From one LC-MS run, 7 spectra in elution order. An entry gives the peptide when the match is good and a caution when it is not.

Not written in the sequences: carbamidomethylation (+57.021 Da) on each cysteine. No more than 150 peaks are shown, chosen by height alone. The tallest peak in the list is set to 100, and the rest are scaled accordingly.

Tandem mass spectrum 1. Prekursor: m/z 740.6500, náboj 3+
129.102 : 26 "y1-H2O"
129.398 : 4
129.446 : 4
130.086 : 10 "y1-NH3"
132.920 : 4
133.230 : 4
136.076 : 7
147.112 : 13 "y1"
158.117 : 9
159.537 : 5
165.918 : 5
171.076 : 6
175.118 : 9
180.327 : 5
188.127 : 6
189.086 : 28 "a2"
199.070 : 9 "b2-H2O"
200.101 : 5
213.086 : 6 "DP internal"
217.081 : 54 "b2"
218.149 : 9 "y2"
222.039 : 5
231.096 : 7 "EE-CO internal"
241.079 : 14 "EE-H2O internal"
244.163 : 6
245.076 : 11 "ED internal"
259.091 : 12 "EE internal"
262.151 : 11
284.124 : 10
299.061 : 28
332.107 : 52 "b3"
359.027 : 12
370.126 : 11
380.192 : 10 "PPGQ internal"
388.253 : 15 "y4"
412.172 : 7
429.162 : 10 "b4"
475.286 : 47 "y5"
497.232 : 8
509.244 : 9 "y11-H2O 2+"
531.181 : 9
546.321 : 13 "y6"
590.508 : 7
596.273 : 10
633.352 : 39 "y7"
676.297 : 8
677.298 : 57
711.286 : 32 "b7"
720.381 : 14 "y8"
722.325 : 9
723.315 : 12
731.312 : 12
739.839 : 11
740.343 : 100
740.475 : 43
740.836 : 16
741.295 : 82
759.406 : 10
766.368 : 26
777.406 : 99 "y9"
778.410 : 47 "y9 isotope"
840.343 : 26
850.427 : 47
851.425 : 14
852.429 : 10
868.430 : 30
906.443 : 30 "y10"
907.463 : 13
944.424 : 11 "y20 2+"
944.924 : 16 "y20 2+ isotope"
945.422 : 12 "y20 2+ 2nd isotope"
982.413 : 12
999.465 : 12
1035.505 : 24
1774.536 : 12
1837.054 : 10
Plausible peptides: {"SEDPPGQEAGSEEEGSSASGLAK selected as M+1": 0.80, "SEDPPGQ(+0.98)EAGSEEEGSSASGLAK": 0.10}
Deamidation and a 13C precursor both add about 1 Da.
Neutral mass: 2218.928 Da (M+1 peak)

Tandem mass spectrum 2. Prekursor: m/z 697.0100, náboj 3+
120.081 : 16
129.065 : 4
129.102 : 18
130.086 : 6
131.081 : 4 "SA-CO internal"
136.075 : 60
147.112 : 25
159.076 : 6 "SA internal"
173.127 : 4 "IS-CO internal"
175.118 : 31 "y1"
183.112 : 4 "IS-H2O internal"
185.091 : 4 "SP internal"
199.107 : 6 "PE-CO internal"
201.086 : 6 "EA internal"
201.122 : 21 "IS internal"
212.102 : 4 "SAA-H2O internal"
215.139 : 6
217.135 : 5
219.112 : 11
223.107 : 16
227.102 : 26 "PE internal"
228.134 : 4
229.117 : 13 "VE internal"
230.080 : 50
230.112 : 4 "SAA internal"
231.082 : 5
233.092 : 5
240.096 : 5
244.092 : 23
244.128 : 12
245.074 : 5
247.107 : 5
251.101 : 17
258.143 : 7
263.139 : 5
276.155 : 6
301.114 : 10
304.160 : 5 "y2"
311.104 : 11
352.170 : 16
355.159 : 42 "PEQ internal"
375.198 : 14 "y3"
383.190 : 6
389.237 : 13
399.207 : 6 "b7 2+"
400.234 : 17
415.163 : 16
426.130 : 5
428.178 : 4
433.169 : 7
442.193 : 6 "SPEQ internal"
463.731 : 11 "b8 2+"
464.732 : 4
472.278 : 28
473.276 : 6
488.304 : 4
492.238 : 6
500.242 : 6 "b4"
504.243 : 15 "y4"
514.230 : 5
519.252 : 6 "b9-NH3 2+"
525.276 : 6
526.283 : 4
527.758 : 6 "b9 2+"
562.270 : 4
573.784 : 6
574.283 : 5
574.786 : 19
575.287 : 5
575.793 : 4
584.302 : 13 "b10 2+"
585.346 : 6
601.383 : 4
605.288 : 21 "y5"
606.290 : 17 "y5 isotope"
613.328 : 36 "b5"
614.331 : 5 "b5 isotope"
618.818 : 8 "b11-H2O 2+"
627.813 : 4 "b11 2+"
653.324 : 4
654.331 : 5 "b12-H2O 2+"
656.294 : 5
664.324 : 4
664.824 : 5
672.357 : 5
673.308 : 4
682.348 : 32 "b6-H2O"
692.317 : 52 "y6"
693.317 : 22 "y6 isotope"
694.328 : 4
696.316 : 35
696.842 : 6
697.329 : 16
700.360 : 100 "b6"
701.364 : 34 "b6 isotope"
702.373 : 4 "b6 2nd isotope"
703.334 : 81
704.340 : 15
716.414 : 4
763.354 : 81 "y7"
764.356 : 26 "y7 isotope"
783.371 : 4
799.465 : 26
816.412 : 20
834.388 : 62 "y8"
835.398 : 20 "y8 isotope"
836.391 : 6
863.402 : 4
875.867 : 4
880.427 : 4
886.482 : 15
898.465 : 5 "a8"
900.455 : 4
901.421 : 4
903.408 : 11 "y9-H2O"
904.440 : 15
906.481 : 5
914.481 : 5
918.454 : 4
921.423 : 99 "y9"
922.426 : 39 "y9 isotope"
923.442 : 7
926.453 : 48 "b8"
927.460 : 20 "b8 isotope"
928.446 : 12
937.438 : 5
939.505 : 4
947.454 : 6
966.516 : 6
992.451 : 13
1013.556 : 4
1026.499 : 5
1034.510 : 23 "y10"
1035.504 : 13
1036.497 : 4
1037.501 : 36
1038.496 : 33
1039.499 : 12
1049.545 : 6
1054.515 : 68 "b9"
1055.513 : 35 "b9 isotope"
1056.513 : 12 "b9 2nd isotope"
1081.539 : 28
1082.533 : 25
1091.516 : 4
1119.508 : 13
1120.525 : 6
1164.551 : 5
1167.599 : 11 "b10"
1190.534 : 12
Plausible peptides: {"DRVEISPEQLSAASTEAER selected as M+1": 0.90}
PTMs: none | Neutral mass: 2088.008 Da (M+1 peak) | Order not fixed by the main ion series: D1-E4

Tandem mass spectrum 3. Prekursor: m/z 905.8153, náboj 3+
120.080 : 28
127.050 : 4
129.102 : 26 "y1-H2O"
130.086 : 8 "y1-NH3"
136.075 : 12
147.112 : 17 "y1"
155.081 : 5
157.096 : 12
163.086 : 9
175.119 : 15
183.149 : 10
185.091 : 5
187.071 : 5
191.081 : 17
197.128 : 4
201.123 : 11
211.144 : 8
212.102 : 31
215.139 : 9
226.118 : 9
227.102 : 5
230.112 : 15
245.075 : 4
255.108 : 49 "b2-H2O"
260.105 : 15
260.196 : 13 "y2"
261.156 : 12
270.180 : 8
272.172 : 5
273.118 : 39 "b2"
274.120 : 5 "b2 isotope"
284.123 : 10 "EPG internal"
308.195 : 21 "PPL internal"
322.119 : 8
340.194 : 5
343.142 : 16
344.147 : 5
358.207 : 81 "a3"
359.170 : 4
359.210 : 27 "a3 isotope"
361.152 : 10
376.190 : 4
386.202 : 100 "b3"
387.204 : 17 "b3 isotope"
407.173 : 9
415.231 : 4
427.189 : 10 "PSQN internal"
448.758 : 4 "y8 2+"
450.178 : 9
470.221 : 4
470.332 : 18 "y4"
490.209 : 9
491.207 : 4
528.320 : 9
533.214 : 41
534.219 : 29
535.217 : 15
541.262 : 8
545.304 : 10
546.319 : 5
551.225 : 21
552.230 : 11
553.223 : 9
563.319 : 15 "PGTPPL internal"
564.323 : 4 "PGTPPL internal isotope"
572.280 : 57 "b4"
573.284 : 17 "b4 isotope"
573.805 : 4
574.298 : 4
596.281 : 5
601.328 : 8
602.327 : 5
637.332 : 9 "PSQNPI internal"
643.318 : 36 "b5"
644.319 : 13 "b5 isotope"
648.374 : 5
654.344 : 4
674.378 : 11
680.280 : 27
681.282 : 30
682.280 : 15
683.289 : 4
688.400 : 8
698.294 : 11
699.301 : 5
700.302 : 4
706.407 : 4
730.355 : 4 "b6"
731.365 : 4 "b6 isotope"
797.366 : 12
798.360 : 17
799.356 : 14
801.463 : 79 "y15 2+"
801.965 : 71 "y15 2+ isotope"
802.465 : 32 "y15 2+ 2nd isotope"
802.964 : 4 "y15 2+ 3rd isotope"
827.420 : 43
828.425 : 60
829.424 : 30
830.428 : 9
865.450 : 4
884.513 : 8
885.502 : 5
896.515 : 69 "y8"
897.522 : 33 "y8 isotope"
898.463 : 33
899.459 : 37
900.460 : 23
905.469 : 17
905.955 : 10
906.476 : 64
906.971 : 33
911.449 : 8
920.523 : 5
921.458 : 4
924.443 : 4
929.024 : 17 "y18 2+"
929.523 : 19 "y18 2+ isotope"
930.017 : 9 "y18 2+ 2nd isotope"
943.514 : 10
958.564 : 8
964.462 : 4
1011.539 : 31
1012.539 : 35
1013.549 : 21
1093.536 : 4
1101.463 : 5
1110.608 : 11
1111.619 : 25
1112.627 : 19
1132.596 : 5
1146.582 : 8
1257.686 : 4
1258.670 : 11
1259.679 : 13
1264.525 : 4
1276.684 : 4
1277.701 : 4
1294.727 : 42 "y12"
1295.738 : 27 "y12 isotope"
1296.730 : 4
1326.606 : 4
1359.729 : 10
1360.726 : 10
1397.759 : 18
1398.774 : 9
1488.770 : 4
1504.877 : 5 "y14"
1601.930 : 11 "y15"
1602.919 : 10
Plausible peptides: {"(+43.01)-TQLWASEPGTPPLPTSLPSQNPILK": 0.99}
PTMs: carbamylation on the N-terminus | Precursor mass error: -1.4 ppm | Neutral mass: 2714.424 Da | Order not fixed by the main ion series: T1-Q2, P8-T10, P12-L13, P14-L17, P18-N21, P22-I23

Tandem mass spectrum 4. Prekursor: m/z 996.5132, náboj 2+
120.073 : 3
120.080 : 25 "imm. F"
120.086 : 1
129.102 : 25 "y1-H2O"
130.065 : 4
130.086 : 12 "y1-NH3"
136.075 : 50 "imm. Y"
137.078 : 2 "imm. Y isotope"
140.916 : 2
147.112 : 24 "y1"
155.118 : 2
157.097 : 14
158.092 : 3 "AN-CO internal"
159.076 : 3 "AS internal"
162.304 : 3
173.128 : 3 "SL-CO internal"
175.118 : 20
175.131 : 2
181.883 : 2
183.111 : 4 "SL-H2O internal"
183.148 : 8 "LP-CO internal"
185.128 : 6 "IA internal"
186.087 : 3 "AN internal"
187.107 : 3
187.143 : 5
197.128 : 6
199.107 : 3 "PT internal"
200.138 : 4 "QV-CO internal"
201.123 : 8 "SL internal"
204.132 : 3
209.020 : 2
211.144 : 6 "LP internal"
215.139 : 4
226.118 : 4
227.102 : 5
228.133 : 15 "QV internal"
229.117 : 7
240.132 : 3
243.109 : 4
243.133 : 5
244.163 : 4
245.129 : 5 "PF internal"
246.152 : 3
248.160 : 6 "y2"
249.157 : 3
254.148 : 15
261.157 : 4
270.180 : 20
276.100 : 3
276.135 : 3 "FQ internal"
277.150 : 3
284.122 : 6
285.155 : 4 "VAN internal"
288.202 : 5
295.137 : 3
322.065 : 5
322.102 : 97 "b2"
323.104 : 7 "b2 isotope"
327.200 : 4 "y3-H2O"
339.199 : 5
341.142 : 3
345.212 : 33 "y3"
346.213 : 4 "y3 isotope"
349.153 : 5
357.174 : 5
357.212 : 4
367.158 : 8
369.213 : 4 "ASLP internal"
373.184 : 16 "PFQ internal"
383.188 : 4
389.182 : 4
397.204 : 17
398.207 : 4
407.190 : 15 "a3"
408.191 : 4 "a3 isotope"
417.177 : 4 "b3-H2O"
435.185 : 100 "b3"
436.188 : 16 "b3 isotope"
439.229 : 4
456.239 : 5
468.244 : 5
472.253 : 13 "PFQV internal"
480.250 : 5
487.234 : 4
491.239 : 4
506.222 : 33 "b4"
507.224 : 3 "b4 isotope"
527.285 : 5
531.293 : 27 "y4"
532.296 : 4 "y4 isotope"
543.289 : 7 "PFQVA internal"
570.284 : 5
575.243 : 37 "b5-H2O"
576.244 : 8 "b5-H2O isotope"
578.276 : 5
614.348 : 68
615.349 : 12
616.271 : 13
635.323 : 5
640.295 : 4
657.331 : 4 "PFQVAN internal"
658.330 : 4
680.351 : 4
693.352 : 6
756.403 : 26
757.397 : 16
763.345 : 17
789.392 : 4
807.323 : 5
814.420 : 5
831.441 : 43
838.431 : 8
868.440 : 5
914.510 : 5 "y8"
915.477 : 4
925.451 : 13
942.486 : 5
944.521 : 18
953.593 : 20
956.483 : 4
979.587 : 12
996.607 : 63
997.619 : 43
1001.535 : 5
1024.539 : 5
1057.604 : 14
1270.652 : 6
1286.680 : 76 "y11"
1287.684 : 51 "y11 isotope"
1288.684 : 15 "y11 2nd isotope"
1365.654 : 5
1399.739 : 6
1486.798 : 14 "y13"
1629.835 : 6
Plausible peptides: {"(+43.01)-DYIASLPFQVANVWPTK": 0.99}
PTMs: carbamylation on the N-terminus | Precursor mass error: -1.7 ppm | Neutral mass: 1991.012 Da | Order not fixed by the main ion series: D1-Y2, S5-L6, P7-Q9, V10-V13

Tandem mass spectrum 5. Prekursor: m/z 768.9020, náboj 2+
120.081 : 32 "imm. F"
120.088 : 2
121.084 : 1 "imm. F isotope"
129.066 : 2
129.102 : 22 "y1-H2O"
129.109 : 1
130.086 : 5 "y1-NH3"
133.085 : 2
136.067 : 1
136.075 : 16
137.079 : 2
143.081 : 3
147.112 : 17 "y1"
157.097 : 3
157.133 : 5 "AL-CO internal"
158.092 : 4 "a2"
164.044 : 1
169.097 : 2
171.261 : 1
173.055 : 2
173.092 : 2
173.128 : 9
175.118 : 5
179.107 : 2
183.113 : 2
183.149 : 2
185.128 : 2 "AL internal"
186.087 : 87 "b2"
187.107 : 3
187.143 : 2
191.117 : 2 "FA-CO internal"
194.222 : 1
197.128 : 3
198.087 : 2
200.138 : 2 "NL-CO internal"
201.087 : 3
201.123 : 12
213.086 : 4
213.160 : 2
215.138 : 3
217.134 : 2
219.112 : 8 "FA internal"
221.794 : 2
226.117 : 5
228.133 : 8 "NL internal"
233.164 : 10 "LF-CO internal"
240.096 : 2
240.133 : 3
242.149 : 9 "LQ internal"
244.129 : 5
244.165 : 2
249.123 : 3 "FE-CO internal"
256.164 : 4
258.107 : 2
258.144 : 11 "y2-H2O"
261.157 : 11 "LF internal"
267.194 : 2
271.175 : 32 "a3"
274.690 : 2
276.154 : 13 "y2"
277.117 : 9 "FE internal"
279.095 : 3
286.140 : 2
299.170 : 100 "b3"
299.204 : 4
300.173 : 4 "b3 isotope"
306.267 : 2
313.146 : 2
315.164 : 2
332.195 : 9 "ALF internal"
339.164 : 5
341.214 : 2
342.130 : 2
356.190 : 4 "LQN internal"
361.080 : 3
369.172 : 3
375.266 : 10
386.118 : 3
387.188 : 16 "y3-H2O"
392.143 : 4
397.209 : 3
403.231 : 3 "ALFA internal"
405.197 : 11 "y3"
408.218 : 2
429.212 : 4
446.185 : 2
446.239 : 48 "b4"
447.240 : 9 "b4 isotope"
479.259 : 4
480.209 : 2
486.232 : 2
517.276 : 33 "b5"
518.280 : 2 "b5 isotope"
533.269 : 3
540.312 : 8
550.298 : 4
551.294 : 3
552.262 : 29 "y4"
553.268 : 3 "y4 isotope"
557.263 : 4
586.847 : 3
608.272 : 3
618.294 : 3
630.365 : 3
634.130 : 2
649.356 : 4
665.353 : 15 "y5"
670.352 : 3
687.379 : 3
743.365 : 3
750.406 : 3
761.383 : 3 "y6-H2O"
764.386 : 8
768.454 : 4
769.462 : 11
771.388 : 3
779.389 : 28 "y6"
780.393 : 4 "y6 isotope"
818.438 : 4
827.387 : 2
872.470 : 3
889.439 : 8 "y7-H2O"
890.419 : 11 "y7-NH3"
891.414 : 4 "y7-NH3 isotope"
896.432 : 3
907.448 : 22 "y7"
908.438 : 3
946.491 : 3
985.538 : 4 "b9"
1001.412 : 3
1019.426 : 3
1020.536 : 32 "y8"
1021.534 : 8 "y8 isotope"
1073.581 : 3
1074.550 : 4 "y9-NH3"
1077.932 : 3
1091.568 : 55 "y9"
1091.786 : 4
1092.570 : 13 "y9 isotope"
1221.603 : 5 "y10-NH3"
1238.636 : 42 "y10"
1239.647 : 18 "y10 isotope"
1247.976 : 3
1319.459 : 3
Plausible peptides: {"(+43.01)-AALFALQNLFEEK": 0.99}
PTMs: carbamylation on the N-terminus | Precursor mass error: -5.8 ppm | Neutral mass: 1535.789 Da | Order not fixed by the main ion series: A1-A2

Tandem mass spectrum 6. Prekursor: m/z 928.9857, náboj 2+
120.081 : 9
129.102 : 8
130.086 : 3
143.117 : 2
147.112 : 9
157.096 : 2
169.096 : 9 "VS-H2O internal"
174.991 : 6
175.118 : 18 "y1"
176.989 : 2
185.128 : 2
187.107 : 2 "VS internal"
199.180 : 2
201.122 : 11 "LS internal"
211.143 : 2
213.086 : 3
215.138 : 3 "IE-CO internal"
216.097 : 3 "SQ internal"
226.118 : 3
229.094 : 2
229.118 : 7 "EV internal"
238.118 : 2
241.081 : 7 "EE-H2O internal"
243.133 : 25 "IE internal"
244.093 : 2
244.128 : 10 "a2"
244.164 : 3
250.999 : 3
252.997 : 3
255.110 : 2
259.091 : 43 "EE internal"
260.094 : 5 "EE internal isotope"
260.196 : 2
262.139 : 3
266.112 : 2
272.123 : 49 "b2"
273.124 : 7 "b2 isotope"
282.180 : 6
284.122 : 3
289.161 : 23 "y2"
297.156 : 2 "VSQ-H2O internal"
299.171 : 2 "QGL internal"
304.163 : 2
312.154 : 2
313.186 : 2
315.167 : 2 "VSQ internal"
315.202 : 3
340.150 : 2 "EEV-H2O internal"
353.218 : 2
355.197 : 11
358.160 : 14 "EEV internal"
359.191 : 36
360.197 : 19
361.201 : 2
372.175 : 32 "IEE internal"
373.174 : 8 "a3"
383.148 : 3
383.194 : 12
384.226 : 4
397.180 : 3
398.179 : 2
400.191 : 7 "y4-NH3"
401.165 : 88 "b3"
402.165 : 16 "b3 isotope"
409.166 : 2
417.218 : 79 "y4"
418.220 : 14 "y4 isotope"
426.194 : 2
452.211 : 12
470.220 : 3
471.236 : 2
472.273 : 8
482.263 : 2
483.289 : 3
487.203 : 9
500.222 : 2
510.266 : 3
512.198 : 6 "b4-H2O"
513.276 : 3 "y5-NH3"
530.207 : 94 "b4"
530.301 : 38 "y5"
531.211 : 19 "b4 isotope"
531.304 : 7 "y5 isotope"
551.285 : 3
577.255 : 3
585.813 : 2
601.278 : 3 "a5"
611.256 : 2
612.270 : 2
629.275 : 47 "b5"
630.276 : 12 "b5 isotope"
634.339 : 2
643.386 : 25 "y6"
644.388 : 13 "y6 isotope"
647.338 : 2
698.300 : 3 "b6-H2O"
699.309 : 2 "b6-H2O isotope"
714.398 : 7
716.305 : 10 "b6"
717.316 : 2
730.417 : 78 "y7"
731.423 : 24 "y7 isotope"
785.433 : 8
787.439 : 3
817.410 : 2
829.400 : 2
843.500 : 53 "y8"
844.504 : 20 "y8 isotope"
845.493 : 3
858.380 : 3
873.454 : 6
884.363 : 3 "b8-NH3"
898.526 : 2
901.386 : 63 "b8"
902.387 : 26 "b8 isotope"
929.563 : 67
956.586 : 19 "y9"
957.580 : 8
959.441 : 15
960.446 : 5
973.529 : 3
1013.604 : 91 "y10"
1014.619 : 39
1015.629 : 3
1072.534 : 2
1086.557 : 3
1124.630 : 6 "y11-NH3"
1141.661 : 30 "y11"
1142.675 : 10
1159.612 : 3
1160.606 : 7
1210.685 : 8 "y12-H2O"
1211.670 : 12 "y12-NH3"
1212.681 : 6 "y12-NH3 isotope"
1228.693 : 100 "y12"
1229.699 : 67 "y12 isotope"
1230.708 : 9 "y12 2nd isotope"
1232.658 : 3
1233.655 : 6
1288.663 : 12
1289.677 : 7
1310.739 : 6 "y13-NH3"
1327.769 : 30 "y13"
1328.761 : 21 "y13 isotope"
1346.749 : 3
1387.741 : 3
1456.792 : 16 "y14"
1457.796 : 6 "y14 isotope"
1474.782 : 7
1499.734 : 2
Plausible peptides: {"(+43.01)-DIEEVSQGLLSLLGANR": 0.99}
PTMs: carbamylation on the N-terminus | Precursor mass error: -3.8 ppm | Neutral mass: 1855.957 Da | Order not fixed by the main ion series: D1-I2, G14-A15

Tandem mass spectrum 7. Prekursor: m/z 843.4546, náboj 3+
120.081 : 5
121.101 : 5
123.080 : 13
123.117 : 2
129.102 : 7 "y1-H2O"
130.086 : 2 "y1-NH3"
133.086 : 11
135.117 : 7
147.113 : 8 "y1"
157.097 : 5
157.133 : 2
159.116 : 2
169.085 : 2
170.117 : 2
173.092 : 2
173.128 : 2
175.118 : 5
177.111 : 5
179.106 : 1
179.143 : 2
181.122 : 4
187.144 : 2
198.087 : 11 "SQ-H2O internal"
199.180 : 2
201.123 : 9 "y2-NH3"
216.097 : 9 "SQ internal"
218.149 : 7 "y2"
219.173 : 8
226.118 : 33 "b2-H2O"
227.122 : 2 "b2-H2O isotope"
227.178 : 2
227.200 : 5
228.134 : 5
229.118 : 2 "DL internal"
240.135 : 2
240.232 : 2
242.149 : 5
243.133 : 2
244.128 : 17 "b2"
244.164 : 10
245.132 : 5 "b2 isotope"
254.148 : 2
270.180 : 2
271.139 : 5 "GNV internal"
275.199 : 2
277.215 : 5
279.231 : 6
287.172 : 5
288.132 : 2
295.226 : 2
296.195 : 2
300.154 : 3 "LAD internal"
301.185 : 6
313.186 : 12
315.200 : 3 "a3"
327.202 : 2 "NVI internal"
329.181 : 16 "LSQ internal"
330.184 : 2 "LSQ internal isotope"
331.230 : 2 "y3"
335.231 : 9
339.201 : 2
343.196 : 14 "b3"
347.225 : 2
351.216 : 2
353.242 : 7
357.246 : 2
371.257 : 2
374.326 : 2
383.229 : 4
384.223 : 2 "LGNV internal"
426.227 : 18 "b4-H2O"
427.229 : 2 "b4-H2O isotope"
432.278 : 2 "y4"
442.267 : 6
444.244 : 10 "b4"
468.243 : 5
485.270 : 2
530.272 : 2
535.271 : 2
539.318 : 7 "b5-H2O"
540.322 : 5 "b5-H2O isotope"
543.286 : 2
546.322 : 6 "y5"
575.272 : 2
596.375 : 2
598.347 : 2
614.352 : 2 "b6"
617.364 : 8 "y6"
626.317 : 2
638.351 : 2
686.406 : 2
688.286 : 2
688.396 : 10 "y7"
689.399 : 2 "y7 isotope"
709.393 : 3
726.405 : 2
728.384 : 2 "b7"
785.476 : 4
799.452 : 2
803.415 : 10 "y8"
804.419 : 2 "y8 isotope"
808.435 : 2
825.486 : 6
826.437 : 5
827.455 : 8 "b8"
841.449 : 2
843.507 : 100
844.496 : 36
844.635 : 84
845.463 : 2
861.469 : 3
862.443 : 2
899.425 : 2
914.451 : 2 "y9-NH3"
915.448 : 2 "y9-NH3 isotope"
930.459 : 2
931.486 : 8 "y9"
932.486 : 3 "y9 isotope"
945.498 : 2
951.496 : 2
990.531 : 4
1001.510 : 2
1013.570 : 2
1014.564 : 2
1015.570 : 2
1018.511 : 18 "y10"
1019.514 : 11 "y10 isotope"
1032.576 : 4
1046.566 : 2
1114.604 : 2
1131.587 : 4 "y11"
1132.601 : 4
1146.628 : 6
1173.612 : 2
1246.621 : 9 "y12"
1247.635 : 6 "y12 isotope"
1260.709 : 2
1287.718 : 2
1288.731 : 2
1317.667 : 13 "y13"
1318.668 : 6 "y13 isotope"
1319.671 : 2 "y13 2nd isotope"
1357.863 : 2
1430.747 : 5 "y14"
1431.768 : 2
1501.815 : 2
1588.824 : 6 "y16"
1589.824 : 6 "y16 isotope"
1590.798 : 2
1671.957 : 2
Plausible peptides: {"(+43.01)-SLVTLGNVISALADLSQDAANTLAK": 0.99}
PTMs: carbamylation on the N-terminus | Precursor mass error: -2.9 ppm | Neutral mass: 2527.342 Da | Order not fixed by the main ion series: S1-L2, L5-G6, S10-A11

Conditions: The biological material was derived from Homo sapiens. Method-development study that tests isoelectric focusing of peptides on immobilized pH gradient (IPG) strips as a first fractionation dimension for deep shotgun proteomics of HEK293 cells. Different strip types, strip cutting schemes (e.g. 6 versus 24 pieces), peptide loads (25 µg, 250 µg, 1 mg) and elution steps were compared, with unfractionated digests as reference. The sample: run type: fraction series; strain: HEK293; material: cells; dose: 1 mg peptide; fraction: 01. Protein cleavage by trypsin. For these spectra the fragmentation method was HCD.